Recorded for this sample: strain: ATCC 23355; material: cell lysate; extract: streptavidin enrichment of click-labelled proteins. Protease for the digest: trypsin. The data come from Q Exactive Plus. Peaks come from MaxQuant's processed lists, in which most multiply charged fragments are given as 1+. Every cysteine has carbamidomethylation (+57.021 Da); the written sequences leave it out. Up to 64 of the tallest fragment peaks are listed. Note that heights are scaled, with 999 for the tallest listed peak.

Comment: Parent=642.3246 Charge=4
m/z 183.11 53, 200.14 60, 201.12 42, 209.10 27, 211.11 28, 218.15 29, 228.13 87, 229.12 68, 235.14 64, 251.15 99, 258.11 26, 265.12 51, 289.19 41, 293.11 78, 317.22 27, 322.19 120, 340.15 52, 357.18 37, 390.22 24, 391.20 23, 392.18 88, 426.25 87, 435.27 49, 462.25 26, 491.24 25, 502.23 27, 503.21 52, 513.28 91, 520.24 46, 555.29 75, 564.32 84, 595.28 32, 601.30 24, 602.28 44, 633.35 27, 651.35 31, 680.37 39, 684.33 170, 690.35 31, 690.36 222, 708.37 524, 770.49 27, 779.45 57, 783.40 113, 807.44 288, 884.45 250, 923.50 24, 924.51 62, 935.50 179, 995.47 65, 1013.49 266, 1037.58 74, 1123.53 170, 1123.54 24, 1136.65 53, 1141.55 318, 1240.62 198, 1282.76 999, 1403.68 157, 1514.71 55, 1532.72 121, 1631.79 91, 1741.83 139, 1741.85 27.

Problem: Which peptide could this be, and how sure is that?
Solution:
- LHALESGVQVEYVQETVEEHAAK - very high, 99%

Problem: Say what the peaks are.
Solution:
mz,ion
200.14,y2-H2O
201.12,y2-NH3
209.10,internal HA
211.11,internal VE-H2O
218.15,y2
228.13,internal VQ
229.12,internal VE
251.15,b2
258.11,internal QE
265.12,internal EY-CO
289.19,y3
293.11,internal EY
322.19,b3
357.18,internal QVE
391.20,internal YVQ
392.18,internal VEY
426.25,y4
435.27,b4
520.24,internal QVEY
555.29,y5
564.32,b5
651.35,b6
680.37,a7
684.33,y6
690.36,b7-H2O
708.37,b7
779.45,a8
783.40,y7
807.44,b8
884.45,y8
935.50,b9
995.47,y9-H2O
1013.49,y9
1123.54,y10-H2O
1141.55,y10
1240.62,y11
1403.68,y12
1514.71,y13-H2O
1532.72,y13
1631.79,y14
1741.83,y15-H2O

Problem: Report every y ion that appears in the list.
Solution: y2, y3, y4, y5, y6, y7, y8, y9, y10, y11, y12, y13 and y14.